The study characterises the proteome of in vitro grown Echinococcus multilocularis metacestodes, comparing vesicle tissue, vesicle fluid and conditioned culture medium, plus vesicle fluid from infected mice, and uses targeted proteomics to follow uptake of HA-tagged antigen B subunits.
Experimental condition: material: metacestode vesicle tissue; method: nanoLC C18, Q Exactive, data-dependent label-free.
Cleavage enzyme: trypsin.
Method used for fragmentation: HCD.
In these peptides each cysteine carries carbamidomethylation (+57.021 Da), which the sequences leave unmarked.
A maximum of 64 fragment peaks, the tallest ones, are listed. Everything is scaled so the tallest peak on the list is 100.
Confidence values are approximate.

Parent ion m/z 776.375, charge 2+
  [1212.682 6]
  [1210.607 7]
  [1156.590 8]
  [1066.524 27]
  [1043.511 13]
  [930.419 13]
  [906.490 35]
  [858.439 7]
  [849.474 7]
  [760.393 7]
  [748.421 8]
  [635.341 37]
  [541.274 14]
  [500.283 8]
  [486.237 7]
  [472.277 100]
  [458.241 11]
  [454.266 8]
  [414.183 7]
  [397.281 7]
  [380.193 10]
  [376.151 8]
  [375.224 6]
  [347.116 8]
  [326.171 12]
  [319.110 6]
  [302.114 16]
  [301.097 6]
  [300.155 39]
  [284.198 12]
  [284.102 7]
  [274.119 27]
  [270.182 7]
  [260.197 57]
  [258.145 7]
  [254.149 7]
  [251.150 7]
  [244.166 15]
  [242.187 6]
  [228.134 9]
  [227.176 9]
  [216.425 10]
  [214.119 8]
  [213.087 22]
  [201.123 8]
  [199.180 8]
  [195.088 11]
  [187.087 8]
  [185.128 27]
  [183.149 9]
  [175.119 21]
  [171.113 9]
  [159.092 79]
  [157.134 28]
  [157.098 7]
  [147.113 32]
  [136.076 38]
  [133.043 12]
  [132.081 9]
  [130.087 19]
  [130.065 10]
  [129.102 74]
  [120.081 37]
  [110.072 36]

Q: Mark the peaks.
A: y1 at 147.11, y2 at 260.20, y3 at 375.22, y4 at 472.28, y5 at 635.34, y6 at 748.42, y7 at 849.47, y8 at 906.49, y9 at 1066.52, b2 at 185.13, b3 at 300.16, b4 at 486.24, y1-H2O at 129.10, y1-NH3 at 130.09, y2-H2O at 242.19, y4-H2O at 454.27, a2 at 157.13, a4 at 458.24, internal PD at 213.09, internal DW-CO at 274.12, internal DW at 302.11, internal PDL at 326.17, internal WC at 347.12, internal YPD at 376.15, imm. C(cam) at 133.04, imm. Y at 136.08, imm. W at 159.09

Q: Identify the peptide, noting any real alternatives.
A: IADWCGTIYPDLK - 90%
Looks chimeric with: AVLLLLSSSQPGPDR/2 at m/z 776.94, with b2 at 171.11, y1 at 175.12, b3 at 284.20, b4 at 397.28, y5 at 541.27, y10 at 1043.51, y11 at 1156.59